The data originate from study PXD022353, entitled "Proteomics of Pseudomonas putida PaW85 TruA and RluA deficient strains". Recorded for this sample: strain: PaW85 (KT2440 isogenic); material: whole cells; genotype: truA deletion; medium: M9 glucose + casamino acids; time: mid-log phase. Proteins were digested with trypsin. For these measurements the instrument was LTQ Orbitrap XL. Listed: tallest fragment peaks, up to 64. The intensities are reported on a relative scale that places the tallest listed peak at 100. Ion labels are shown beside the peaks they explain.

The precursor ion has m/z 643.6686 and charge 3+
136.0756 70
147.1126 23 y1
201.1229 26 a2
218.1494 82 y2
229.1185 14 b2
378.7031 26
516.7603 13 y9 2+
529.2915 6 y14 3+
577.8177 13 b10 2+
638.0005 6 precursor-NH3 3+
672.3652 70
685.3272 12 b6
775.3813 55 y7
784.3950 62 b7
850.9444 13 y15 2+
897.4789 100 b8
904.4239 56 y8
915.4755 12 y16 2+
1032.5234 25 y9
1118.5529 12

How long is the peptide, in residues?
Number of residues: 17.

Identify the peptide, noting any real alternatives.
{"VEDARNVLKEGEEIEAK": 0.99}